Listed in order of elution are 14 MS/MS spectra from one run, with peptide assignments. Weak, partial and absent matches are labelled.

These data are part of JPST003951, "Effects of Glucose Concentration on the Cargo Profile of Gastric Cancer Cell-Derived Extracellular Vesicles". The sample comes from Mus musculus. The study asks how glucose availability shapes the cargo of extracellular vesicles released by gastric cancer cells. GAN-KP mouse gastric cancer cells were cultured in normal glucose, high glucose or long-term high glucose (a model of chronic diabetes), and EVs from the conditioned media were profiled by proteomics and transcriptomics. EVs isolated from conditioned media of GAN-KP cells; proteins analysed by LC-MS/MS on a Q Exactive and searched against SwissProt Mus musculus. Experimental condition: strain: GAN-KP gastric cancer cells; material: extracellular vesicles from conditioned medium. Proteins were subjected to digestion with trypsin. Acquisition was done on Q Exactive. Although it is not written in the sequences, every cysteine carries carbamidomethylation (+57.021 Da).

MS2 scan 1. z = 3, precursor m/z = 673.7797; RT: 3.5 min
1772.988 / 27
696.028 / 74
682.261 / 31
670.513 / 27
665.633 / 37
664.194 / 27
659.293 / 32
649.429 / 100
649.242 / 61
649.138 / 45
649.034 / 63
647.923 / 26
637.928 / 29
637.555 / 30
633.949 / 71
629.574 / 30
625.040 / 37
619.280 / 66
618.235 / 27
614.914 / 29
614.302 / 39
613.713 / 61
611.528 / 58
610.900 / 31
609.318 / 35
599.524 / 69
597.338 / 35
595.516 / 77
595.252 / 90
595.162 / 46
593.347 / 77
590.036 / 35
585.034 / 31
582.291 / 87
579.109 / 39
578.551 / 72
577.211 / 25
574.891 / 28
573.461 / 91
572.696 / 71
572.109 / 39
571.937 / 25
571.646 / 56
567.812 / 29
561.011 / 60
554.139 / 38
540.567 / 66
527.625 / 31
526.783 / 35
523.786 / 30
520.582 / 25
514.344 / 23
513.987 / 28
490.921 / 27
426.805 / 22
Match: no confident match

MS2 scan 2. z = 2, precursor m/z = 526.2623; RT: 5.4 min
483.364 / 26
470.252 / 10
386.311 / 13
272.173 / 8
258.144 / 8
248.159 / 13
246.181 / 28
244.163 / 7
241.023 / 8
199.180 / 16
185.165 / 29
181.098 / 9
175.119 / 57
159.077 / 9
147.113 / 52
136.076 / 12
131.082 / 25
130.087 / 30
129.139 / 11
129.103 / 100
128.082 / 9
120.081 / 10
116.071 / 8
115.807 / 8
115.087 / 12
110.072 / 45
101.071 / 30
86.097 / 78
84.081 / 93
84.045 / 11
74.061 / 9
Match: no peptide assigned

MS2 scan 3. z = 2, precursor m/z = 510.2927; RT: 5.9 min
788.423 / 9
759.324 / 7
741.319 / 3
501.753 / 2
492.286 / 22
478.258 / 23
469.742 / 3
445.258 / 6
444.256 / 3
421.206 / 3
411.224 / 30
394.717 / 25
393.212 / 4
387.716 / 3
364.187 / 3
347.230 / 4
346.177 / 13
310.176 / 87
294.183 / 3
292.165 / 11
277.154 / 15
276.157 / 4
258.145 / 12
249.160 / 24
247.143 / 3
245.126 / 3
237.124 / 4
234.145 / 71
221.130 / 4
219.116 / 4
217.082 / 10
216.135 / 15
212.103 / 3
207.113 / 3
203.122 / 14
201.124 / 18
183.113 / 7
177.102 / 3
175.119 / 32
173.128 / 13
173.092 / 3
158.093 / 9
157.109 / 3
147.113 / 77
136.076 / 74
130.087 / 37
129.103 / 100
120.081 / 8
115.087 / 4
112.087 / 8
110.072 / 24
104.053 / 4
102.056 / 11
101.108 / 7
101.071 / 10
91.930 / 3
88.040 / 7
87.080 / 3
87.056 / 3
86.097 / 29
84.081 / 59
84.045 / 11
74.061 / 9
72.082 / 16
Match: no peptide assigned

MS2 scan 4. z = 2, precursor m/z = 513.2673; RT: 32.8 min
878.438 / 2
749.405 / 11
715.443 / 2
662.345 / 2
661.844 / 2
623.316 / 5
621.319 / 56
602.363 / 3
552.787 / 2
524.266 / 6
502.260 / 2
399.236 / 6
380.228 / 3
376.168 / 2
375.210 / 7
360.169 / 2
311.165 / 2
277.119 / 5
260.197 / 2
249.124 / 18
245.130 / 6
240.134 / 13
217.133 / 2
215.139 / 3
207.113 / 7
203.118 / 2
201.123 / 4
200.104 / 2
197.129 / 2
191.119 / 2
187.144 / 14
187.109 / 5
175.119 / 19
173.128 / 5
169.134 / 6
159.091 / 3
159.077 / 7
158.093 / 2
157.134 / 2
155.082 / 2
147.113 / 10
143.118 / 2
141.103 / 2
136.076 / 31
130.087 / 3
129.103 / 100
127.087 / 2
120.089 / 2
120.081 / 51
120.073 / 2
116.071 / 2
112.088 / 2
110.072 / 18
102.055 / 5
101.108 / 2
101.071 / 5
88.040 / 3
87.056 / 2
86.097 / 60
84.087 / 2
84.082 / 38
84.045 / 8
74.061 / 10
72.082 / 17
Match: no reliable match

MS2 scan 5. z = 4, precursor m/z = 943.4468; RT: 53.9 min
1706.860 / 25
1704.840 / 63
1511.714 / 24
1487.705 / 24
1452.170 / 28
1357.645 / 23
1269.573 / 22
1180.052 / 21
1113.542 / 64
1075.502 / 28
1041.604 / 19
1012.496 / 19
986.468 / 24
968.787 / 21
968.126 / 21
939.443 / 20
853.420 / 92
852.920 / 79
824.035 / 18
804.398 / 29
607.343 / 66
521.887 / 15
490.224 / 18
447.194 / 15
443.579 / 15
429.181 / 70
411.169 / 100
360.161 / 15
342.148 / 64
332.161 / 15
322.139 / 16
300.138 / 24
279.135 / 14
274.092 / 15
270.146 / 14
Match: none found

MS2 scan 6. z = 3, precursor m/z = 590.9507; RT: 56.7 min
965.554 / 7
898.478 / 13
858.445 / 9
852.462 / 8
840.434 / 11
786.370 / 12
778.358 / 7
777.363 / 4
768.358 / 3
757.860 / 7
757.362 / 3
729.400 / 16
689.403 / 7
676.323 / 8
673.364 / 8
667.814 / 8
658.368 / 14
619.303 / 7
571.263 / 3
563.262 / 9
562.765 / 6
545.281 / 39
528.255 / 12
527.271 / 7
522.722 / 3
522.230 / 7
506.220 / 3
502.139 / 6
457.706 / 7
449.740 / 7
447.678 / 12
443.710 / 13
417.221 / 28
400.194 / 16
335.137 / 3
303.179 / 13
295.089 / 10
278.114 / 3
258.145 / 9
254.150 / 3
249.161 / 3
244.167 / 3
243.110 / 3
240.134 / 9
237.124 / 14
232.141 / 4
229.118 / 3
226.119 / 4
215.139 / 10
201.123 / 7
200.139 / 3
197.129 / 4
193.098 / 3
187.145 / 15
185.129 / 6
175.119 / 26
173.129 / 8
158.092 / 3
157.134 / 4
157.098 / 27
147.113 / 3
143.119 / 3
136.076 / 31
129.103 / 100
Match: unidentified

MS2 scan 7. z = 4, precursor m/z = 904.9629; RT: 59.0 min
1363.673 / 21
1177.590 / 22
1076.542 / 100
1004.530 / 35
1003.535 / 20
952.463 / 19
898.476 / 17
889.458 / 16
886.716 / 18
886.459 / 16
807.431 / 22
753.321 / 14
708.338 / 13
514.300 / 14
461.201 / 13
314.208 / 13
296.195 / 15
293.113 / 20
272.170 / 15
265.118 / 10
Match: unidentified

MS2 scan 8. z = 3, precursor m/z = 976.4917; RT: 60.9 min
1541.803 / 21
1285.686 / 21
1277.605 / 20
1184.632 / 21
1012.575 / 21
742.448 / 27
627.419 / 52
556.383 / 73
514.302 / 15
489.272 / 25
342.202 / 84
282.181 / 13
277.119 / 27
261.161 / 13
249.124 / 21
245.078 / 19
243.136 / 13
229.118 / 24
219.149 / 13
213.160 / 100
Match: unassigned
Some peaks fit a peptide that may have been co-isolated: IVEFLQSFDEITAM(+15.99)TGDGVNDAPALKK, 3+, precursor 975.83. Ions: b2 213.160, b3 342.202, b4 489.272, y5 556.383, y6 627.419, y7 742.448, y10 1012.575, y12 1184.632

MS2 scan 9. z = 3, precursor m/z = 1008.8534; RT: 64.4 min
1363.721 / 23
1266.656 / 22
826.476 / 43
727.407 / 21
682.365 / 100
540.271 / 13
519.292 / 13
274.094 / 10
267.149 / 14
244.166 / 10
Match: not identified

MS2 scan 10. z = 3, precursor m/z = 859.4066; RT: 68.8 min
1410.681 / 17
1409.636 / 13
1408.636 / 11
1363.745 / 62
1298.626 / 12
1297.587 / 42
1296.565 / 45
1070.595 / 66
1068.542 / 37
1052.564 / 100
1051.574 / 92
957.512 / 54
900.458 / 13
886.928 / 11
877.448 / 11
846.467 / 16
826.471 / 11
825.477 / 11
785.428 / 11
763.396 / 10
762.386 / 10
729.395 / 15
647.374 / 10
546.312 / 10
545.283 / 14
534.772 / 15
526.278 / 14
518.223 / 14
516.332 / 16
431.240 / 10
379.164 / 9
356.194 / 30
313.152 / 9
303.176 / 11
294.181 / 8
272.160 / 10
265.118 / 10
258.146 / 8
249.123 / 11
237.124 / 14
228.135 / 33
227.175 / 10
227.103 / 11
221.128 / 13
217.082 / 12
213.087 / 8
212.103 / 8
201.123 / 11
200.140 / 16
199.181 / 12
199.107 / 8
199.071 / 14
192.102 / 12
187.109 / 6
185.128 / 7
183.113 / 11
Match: ESSEDSFLSAIINYTNSSTVHFK
Match confidence: toss-up
Annotation:
mz,ion
199.071,b2-H2O
217.082,b2
294.181,y2
431.240,y3

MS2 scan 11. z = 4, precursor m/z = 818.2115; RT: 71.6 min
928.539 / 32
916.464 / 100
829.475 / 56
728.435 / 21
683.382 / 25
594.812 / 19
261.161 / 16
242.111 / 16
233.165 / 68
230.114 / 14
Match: LFQTALQEEIKSKVDQIQEIVTGNPTVIK
Match confidence: toss-up
Annotation:
mz,ion
230.114,internal QT
233.165,a2
261.161,b2
728.435,y7
829.475,y8
928.539,y9

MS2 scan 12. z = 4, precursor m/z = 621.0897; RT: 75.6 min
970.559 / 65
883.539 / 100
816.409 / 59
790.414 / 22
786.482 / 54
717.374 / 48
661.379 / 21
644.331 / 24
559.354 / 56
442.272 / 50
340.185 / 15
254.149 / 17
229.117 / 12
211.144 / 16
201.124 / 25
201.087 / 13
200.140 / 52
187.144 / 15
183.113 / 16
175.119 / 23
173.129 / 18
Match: unidentified

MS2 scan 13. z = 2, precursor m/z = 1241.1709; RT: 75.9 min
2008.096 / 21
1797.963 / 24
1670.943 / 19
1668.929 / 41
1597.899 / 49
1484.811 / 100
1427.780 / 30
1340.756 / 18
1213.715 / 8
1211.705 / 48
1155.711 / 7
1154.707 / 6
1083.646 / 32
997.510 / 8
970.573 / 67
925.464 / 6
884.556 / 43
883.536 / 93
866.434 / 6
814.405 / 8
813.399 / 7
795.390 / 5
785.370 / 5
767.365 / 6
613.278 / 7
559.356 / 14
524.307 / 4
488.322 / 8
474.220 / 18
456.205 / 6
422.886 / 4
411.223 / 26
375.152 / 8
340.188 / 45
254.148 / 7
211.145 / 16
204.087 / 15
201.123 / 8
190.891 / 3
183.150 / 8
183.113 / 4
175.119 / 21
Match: unassigned

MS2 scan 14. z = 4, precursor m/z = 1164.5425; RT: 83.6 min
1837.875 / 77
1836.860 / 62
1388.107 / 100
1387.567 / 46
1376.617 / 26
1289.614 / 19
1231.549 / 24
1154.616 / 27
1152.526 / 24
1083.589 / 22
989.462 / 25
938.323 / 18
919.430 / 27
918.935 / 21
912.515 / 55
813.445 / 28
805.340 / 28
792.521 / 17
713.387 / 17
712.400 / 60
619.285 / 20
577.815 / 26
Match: no confident match